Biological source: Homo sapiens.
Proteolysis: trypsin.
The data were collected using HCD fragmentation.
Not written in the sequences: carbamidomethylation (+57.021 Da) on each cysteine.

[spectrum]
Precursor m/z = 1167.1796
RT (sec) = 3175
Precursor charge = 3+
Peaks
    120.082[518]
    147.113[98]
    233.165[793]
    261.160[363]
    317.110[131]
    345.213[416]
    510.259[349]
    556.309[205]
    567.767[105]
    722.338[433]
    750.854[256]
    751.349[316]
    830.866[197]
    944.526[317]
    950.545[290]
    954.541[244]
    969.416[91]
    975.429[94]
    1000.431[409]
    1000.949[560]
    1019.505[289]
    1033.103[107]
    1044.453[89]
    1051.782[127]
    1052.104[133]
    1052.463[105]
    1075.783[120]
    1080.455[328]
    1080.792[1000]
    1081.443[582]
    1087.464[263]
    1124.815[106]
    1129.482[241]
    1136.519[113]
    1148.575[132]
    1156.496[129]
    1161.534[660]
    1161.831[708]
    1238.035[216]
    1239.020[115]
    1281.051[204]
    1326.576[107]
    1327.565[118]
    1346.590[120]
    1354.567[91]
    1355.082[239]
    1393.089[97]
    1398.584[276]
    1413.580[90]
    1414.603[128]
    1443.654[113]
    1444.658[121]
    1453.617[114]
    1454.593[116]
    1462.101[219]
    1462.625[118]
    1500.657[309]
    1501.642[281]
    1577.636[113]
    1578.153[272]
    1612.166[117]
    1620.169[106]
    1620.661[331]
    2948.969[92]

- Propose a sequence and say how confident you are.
    IFSGGDQSFSHYSSPQNCGPPDDFRCPNPTK	0.99

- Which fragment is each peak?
  1080.792 [y29+++ M+1], 233.165 [a2], 120.082 [imm. F], 722.338 [y12++], 345.213 [y3], 1000.431 [b18++], 261.160 [b2], 510.259 [y8++], 1620.661 [y29++ M+1], 1080.455 [y29+++], 751.349 [y13++ M+1], 1500.657 [b14], 1019.505 [y8], 1578.153 [b28++], 1087.464 [y19++], 750.854 [y13++], 1129.482 [y30+++], 1462.101 [y25++], 556.309 [y5], 1281.051 [y22++], 830.866 [y14++], 317.110 [SGGD internal], 1444.658 [y12 M+1], 1346.590 [y11], 1453.617 [y25-NH3++], 1443.654 [y12], 1326.576 [b12], 1620.169 [y29++], 567.767 [y9++], 147.113 [y1], 1354.567 [y23++], 1413.580 [b13]